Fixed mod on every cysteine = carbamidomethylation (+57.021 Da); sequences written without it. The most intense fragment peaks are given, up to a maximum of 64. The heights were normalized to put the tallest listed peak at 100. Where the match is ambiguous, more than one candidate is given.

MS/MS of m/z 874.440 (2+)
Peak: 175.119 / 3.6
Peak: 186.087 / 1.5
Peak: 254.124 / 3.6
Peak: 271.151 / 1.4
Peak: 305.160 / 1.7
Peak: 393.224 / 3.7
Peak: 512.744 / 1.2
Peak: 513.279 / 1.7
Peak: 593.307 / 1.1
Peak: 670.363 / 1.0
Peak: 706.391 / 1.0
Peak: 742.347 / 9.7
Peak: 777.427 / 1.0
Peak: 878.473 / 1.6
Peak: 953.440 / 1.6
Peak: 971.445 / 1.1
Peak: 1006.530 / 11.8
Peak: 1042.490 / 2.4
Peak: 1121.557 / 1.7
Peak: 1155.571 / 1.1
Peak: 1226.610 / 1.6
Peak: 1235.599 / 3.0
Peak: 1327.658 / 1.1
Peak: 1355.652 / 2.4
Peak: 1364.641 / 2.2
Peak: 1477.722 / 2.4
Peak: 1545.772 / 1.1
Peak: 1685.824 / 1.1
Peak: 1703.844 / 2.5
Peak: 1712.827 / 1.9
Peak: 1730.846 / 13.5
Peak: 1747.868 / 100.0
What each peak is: 175.12: y(1) | 254.12: b(2)-NH3 | 271.15: b(2) | 305.16: y(2)-NH3 | 393.22: y(3) | 512.74: b(10)-H2O++ | 513.28: b(4) | 593.31: y(5) | 706.39: y(6) | 742.35: b(6) | 777.43: y(7) | 878.47: y(8) | 953.44: b(9)-H2O | 971.45: b(9) | 1006.53: y(10) | 1042.49: b(10) | 1121.56: y(11) | 1155.57: b(11) | 1226.61: b(12) | 1235.60: y(12) | 1327.66: a(13) | 1355.65: b(13) | 1364.64: y(13) | 1477.72: y(14) | 1747.87: p
Hits:
  NRLENDGATALAEAFR 99%
Molecular formula: C73H118N24O26; Intensity explained: 88%; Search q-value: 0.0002; Precursor neutral mass: 1746.865 Da

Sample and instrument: The proteins had been digested by trypsin. Data acquired on Orbitrap Fusion Lumos.